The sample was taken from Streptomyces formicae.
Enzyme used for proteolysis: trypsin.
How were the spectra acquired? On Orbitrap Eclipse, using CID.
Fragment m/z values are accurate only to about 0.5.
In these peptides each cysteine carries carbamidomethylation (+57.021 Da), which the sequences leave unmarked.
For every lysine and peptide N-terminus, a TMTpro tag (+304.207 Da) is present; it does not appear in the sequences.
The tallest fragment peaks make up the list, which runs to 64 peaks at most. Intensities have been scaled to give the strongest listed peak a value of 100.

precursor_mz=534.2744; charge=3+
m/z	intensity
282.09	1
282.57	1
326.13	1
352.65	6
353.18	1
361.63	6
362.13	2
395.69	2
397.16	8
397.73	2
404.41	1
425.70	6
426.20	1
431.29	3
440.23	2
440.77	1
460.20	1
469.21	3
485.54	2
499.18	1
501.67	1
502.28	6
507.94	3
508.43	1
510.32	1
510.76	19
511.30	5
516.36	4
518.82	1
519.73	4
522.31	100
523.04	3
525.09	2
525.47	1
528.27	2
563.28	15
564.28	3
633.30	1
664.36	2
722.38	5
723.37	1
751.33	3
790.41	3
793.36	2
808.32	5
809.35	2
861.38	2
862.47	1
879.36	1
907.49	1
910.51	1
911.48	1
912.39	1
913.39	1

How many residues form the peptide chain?
The peptide is 12 residues long.

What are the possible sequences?
VCSAAGSTPYQR
Confidence: 0.99
Competing matches: -

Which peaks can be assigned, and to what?
563.28 -> y4 | 425.70 -> b6++ | 722.38 -> b4 | 808.32 -> y7 | 790.41 -> y7-H2O | 469.21 -> b7++ | 751.33 -> y6 | 861.38 -> y8-H2O | 664.36 -> y5 | 395.69 -> y7-H2O++ | 809.35 -> y7 iso1 | 440.23 -> y8++ | 793.36 -> b5 | 723.37 -> b4 iso1 | 862.47 -> y8-H2O iso1